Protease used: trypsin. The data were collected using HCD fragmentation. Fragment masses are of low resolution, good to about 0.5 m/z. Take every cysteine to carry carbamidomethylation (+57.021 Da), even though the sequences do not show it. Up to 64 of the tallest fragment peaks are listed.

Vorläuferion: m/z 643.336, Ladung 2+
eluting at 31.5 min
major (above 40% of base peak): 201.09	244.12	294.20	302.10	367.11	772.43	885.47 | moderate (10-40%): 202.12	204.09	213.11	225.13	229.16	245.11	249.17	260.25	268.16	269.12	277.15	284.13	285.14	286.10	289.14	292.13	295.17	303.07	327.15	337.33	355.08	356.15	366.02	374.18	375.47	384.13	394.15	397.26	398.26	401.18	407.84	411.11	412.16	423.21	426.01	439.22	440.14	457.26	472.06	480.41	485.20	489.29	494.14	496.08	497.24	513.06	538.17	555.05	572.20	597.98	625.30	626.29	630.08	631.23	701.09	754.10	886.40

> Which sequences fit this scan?
* DGEVLAESPVAAK - 99%

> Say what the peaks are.
302.10 is b3, 885.47 is y9, 772.43 is y8, 201.09 is y2-17, 401.18 is b4, 572.20 is y6, 485.20 is y5, 886.40 is y9 isotope, 284.13 is b3-18, 289.14 is y3